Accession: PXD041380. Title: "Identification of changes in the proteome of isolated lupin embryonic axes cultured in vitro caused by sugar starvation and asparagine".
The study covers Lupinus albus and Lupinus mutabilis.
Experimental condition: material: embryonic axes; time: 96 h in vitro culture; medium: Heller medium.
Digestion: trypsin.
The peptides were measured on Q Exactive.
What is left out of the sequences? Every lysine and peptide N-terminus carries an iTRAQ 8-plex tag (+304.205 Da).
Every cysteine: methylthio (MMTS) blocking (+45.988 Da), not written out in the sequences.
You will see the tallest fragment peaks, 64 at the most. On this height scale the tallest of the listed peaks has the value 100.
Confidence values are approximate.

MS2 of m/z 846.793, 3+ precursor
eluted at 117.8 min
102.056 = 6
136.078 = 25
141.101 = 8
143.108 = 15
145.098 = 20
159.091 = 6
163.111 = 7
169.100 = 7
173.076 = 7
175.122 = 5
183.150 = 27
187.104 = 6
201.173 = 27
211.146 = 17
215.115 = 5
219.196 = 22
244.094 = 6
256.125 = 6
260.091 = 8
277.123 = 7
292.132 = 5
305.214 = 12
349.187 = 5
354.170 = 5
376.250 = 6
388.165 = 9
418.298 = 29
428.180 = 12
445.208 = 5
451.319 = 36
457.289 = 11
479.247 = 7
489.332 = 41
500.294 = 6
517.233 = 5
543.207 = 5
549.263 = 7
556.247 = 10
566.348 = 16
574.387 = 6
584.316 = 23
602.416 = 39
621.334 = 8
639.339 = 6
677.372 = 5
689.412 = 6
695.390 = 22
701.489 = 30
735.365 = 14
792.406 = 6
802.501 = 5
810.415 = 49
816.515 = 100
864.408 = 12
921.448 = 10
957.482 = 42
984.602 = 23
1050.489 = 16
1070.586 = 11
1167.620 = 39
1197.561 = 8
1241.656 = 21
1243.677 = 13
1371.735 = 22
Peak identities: immonium E at 102.06, internal PL-CO at 183.15, internal PL at 211.15, internal DQ at 244.09, internal SGD at 260.09, cleaved tag at 305.21, b1 at 418.30, internal PASGD at 428.18, y1 at 451.32, y5++ at 479.25, b2 at 489.33, y2 at 566.35, y7++ at 584.32, b3 at 602.42, y8-H2O++ at 639.34, y3-H2O at 677.37, y3 at 695.39, b4 at 701.49, y4-H2O at 792.41, y4 at 810.42, b5 at 816.52, y5 at 957.48, b7 at 984.60, y7 at 1167.62, b10 at 1243.68, b11 at 1371.74
What it could be:
1. LAIVDPASGDQPLFN[Deamidated]EDK - 99%
Elemental formula: C99[13C]14H180N26[15N]2O37
Intensity explained: 63%
Bonds covered: 13 of 17
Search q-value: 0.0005
Observed mass: 2537.357 Da
Order not fixed by the main ion series: P6-A7, S8-D10, P12-L13